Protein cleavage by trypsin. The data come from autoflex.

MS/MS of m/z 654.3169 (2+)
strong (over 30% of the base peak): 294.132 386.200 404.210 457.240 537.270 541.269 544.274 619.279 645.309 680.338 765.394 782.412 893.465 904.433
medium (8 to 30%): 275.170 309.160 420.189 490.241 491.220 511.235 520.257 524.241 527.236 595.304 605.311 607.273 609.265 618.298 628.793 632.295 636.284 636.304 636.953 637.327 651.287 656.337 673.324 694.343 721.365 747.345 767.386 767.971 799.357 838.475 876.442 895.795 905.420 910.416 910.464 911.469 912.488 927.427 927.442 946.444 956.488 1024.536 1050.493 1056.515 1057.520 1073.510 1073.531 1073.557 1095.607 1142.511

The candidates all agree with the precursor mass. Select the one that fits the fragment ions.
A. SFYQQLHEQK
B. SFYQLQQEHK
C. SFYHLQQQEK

Candidate A. The b and y ions that match come to 8 for A, 6 for B and 5 for C.

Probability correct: 0.99
Fragment ions: 541.269: y4; 782.412: y6; 765.394: y6-NH3; 404.210: y3; 537.270: y8 2+; 904.433: b7; 386.200: y3-H2O; 645.309: precursor-H2O 2+; 524.241: y4-NH3; 275.170: y2; 1073.531: y8; 637.327: y5-NH3; 910.464: y7; 1056.515: y8-NH3